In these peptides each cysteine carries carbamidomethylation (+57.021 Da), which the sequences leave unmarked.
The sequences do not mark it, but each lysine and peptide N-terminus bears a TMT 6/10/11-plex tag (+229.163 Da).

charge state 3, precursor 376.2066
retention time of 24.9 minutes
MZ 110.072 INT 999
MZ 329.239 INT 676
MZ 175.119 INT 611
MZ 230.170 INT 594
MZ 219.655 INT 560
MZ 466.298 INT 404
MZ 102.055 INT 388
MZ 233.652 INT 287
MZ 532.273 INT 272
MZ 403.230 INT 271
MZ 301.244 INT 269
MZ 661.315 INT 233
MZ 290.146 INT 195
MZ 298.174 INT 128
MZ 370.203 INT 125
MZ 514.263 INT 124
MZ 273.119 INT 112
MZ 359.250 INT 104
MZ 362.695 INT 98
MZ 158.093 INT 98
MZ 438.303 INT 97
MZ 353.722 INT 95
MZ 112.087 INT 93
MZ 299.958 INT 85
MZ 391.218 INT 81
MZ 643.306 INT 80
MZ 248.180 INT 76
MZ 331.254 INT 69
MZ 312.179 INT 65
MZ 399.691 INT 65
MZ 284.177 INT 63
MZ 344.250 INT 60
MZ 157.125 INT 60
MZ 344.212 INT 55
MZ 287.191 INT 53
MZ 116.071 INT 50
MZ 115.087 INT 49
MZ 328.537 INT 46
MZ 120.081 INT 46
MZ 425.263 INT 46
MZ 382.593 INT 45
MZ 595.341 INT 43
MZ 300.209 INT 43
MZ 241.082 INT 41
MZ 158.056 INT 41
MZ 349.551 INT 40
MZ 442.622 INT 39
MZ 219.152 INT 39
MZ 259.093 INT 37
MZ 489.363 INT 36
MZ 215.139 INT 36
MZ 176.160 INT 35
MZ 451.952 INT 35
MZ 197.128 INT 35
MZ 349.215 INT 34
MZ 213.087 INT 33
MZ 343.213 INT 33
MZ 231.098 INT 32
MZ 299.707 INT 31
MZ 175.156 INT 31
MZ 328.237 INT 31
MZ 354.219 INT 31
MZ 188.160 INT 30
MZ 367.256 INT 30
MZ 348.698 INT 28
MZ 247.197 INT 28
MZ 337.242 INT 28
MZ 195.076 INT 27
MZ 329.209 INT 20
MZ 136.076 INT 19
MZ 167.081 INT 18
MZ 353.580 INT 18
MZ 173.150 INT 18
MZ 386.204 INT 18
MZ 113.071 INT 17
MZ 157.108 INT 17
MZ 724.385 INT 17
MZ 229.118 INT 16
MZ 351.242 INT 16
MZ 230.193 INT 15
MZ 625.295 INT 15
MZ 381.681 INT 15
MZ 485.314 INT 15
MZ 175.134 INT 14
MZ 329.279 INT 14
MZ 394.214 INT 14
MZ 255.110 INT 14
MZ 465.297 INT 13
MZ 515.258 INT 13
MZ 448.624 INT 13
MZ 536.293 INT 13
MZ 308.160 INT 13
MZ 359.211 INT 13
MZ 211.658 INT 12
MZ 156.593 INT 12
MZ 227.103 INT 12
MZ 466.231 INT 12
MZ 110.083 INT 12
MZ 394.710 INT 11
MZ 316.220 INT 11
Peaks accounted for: {"y1 +R": 175.119, "y2 +D": 290.146, "y3 +I": 403.230, "y4 +E": 532.273, "y5 +E": 661.315, "y6²⁺ +H": 399.691, "b1 +V": 329.239, "b2 +H": 466.298, "b2²⁺": 233.652, "b3 +E": 595.341, "b3²⁺": 298.174, "b4 +E": 724.385, "b4²⁺": 362.695, "y1-H2O": 157.108, "y1-NH3": 158.093, "y2-NH3": 273.119, "y3-NH3": 386.204, "y4-H2O": 514.263, "y5-H2O": 643.306, "a1": 301.244, "a2": 438.303, "precursor-H2O³⁺": 370.203, "internal ID": 229.118, "internal EE-CO": 231.098, "internal EE-H2O": 241.082, "internal EE": 259.093, "immonium E": 102.055, "immonium H": 110.072, "immonium R-NH3": 112.087, "tag ion": 230.170}
Match: VHEEIDR, strong; VHEELDR, very weak
The sequence fits with Ile and with Leu.
Calculated mass: 1125.5981 Da
Cleavages seen: 6 of 6
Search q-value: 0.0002
Precursor neutral mass: 1125.598 Da
Order not shown by the fragments: none

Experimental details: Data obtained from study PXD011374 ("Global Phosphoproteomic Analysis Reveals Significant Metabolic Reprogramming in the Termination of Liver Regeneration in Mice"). Organism: Mus musculus. Experimental condition: material: liver; extract: phosphopeptides (IMAC enrichment). The peptides result from digestion with trypsin. Instrument: Q Exactive Plus, HCD.